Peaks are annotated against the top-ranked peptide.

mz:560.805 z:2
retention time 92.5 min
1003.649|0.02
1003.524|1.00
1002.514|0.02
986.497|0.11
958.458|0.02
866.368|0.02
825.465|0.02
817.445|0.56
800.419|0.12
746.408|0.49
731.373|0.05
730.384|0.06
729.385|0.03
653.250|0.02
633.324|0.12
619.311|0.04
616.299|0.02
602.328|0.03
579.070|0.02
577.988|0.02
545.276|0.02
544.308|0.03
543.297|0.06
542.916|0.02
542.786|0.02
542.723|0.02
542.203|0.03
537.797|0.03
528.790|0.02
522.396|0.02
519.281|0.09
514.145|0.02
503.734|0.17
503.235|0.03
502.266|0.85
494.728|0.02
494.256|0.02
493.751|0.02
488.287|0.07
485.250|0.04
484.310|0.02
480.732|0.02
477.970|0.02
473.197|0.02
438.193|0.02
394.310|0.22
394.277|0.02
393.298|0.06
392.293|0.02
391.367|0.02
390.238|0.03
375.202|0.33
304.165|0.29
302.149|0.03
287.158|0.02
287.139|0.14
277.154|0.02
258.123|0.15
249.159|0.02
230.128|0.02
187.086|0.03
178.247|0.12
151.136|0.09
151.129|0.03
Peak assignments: y2 304.17 | y3 375.20 | y4 488.29 | y5 602.33 | y6 731.37 | b2 277.15 | b3 390.24 | b4 519.28 | b5 633.32 | b6 746.41 | b7 817.45 | b8 1003.52 | b5-NH3 616.30 | b6-NH3 729.39 | b7-NH3 800.42 | b8-NH3 986.50 | a2 249.16 | AW-CO internal 230.13 | AW internal 258.12 | NLAW internal 485.25
Top candidate: YLLENLAWV (confidence 0.60); else YLLENIAWV (confidence 0.35)
These differ only by I and L, which have the same mass.

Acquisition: This one is from Homo sapiens. Sample details: material: CD34-enriched hematopoietic progenitor cells from mobilized blood; clinical group: benign (no hematological malignancy); extract: HLA class I peptides (W6/32 immunoaffinity); method: nano-LC-MS/MS, Orbitrap Fusion Lumos, CID, positive. Undigested sample; no protease applied. Tandem mass spectra were obtained by CID.